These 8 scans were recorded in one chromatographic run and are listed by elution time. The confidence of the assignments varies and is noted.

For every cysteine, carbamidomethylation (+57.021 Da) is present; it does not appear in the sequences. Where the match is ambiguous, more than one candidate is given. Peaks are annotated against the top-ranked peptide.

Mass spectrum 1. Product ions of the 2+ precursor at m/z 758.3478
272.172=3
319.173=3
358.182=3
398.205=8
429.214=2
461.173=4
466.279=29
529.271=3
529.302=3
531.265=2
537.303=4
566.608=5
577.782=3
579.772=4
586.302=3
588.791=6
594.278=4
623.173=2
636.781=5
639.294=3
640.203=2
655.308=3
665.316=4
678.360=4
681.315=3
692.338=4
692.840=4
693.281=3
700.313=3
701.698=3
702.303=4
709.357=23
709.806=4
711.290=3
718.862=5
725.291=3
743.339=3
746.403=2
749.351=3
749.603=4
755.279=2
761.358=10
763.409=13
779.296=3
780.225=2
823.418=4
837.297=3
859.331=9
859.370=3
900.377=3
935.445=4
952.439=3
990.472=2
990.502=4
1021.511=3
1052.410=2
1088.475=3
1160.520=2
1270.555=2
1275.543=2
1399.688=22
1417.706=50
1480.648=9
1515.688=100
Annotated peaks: y3 at 319.173 | b5 at 529.271 | y10-H3PO4^2+ at 531.265 | precursor-H3PO4^2+ at 709.357 | precursor-H2O^2+ at 749.351 | y7-H3PO4 at 761.358 | b8-H3PO4 at 823.418 | y7 at 859.331 | y9-H3PO4 at 990.502 | y9 at 1088.475 | y11-NH3 at 1270.555 | precursor at 1515.688
Match: VEQATKPS[Phospho]FESGR
ID confidence: 85%
Lower-ranked matches: none close

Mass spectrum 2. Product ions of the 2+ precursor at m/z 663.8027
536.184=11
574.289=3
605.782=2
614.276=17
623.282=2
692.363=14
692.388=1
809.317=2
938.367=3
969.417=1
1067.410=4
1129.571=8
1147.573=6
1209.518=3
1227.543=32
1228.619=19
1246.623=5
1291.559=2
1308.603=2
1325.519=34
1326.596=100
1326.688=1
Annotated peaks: b7 at 809.317 | b8 at 938.367 | b9-H3PO4 at 969.417 | b9 at 1067.410 | precursor at 1326.596
Match: GRS[Phospho]AEEVEEIK
ID confidence: 90%
Lower-ranked matches: none close

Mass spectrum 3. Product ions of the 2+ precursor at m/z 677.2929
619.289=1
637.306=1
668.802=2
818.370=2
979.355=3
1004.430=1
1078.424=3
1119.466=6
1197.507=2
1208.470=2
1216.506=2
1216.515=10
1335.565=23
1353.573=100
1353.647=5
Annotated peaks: y6 at 818.370 | b8 at 979.355 | y8 at 1004.430 | b9 at 1078.424 | y9 at 1119.466 | y10 at 1216.515 | precursor at 1353.573
Match: HPDADSLY[Phospho]VEK
ID confidence: 98%
Lower-ranked matches: none close

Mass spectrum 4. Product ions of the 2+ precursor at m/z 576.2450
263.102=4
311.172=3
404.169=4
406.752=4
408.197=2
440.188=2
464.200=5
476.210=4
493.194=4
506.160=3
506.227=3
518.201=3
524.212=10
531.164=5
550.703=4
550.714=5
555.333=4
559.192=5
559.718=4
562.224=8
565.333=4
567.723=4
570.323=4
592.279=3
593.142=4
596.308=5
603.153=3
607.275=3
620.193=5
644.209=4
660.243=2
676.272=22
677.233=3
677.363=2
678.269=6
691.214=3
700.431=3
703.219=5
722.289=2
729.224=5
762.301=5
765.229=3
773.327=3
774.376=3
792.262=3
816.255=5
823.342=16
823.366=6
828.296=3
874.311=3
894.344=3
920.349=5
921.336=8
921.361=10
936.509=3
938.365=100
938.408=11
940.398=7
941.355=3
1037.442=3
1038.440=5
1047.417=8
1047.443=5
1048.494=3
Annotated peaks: int. DF at 263.102 | b4 at 476.210 | y4 at 562.224 | precursor-NH3^2+ at 567.723 | y5 at 676.272 | b6-NH3 at 816.255 | y6 at 823.342 | y7-H2O at 920.349 | y7-NH3 at 921.336 | y7 at 938.365 | y8 at 1037.442
Match: NVDFNY[Phospho]ATK
ID confidence: 99%
Lower-ranked matches: none close

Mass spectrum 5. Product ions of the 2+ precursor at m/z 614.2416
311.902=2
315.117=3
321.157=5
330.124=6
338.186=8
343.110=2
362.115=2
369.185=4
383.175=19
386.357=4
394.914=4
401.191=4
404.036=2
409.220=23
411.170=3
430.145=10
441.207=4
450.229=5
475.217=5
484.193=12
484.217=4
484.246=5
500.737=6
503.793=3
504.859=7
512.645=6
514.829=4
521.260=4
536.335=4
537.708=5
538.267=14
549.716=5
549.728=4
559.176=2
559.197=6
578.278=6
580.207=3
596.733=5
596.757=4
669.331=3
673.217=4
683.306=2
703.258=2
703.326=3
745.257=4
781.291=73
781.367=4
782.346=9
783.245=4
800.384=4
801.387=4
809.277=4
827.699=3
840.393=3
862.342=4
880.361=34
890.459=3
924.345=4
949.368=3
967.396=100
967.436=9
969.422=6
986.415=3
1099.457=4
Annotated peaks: y2-NH3 at 321.157 | y2 at 338.186 | y3 at 409.220 | y7^2+ at 484.193 | y4 at 538.267 | y8^2+ at 549.716 | y5 at 781.291 | y6-H2O at 862.342 | y6 at 880.361 | y7-H2O at 949.368 | y7 at 967.396
Match: EMSVY[Phospho]EAYR
ID confidence: 99%
Lower-ranked matches: none close

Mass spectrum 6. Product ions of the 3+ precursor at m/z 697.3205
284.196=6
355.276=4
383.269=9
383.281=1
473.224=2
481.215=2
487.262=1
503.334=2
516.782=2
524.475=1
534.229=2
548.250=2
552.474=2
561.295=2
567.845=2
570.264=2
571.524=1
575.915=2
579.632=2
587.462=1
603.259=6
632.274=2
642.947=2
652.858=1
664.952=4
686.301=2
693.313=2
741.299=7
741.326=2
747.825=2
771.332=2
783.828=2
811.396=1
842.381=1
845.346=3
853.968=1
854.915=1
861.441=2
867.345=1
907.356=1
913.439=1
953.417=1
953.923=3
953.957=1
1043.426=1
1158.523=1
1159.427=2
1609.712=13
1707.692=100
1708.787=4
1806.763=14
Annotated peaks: b3 at 284.196 | b4 at 383.269 | y8-H3PO4^2+ at 473.224 | y12^2+ at 741.299 | y14-H2O^2+ at 845.346 | y16^2+ at 953.417 | y8 at 1043.426 | y14-H3PO4 at 1609.712 | y14 at 1707.692 | y15-H3PO4 at 1708.787 | y15 at 1806.763
Match: ALVVPEPEPDSDS[Phospho]NQERK
ID confidence: 45%
Lower-ranked matches: ALVVPEPEPDS[Phospho]DSNQERK, probability 45%
Too few site-determining ions to place the modification firmly.

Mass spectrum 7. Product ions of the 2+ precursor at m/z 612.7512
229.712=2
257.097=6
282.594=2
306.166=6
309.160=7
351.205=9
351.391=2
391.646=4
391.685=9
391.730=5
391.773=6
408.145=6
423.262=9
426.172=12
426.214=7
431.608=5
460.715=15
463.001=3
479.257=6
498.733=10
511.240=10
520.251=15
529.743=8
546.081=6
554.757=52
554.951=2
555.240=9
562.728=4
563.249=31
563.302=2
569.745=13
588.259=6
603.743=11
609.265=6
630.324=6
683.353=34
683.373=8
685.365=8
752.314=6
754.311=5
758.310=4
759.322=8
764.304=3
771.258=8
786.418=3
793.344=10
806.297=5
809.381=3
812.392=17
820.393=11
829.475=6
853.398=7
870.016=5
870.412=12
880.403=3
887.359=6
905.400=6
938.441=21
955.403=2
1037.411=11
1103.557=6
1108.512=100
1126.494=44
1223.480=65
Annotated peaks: y3 at 351.205 | y8-H2O^2+ at 426.214 | y4 at 479.257 | y10-H3PO4^2+ at 520.251 | precursor-H2O^2+ at 603.743 | y6 at 683.353 | y7 at 812.392 | y9-H3PO4 at 938.441
Match: STS[Phospho]GEGFQFGK
ID confidence: 70%
Lower-ranked matches: ST[Phospho]SGEGFQFGK, probability 20%; S[Phospho]TSGEGFQFGK, probability 5%
Too few site-determining ions to place the modification firmly.

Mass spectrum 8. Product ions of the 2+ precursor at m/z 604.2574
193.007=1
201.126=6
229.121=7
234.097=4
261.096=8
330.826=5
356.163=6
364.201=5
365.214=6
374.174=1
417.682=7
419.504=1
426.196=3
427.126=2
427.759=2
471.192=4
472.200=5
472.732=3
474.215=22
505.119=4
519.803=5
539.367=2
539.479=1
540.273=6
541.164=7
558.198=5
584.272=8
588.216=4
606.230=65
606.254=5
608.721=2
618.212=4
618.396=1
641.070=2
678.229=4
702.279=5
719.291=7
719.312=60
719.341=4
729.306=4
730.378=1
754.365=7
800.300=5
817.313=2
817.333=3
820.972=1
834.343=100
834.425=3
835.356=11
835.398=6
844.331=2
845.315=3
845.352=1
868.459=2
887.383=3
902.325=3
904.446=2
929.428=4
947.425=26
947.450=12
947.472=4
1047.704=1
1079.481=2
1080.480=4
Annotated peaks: b3-H2O at 356.163 | b3 at 374.174 | b4-H2O at 471.192 | y7^2+ at 474.215 | b5-H2O at 584.272 | y4-H2O at 588.216 | y4 at 606.230 | y5-NH3 at 702.279 | y5 at 719.312 | y6-NH3 at 817.313 | y6 at 834.343 | b6 at 845.315 | y7 at 947.425
Match: EMIDIY[Phospho]STR
ID confidence: 99%
Lower-ranked matches: none close

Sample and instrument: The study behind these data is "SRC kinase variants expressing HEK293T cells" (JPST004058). The sample comes from Homo sapiens. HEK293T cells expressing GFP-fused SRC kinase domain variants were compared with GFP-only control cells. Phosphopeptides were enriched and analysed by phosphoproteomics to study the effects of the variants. Sample details: strain: HEK293T; material: cell lysate; extract: TiO2 phosphopeptide enrichment. Proteins were digested with trypsin.